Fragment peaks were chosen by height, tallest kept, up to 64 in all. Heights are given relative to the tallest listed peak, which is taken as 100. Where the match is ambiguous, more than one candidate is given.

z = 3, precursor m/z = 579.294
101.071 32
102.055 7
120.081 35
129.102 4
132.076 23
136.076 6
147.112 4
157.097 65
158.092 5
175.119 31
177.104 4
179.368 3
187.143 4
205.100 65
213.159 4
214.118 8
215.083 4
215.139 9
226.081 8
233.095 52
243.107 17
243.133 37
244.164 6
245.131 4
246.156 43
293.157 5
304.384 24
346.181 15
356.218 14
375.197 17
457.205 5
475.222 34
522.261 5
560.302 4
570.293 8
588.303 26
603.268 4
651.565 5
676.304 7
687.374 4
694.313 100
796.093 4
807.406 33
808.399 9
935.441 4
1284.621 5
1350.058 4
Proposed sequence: TMLEIVNQLDGFEAR [99%]
Elemental formula: C75H122N20O25S
Monoisotopic mass: 1734.8611 Da
Cleavages seen: 12 of 14
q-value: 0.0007
Measured neutral mass: 1734.860 Da
Stretches of unproven order: T1-M2, D10-G11
Peak labels: y1+ at 175.119 | y2+ at 246.156 | y3+ at 375.197 | y4+ at 522.261 | y6+ at 694.313 | y7+ at 807.406 | y8+ at 935.441 | b2+ at 233.095 | b3+ at 346.181 | b4+ at 475.222 | b5+ at 588.303 | b6+ at 687.374 | y1-NH3+ at 158.092 | y6-H2O+ at 676.304 | b2-H2O+ at 215.083 | b4-H2O+ at 457.205 | b5-H2O+ at 570.293 | a2+ at 205.100 | int(IV) at 213.159 | int(VN) at 214.118 | int(LE-CO) at 215.139 | int(NQ) at 243.107 | int(LE) at 243.133 | int(ML) at 245.131 | int(LEI) at 356.218 | Q immonium at 101.071 | E immonium at 102.055 | F immonium at 120.081

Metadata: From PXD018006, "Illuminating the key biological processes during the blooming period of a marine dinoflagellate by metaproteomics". The sample originates from Prorocentrum donghaiense. Digestion was done with trypsin. Fragmentation: HCD; instrument: Q Exactive HF.